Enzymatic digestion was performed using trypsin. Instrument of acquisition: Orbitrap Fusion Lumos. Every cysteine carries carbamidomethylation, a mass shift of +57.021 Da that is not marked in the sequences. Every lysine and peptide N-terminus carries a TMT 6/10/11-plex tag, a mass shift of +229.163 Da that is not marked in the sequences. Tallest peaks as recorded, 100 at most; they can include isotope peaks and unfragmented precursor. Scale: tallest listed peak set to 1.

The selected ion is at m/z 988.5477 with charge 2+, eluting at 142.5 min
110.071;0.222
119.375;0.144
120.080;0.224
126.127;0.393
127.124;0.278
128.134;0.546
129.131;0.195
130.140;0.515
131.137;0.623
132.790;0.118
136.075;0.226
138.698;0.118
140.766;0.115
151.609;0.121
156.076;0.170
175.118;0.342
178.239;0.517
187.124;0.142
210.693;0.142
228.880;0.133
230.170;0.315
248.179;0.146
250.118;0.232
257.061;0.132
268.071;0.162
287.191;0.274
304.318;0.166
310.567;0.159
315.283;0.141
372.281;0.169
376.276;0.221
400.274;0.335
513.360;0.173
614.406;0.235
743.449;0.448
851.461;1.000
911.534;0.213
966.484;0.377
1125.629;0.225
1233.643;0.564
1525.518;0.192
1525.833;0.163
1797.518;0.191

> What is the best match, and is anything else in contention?
GLLTEPAVN[Deamidated]SYLLAER, probability 0.99

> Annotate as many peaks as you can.
reporter ion 126.127; reporter ion 127.124; reporter ion 128.134; reporter ion 129.131; reporter ion 130.140; reporter ion 131.137; imm Y 136.075; y1 175.118; whole tag 230.170; b1 287.191; a2 372.281; b2 400.274; b3 513.360; b4 614.406; b5 743.449; y7 851.461; b7 911.534; y8 966.484; b9 1125.629; y11 1233.643

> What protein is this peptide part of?
Protein-glutamine gamma-glutamyltransferase 2 (TGM2, A0ABI7XYT1), residues 654 to 669.

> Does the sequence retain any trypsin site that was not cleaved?
No missed cleavages.

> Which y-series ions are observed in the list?
y1, y7, y8 and y11.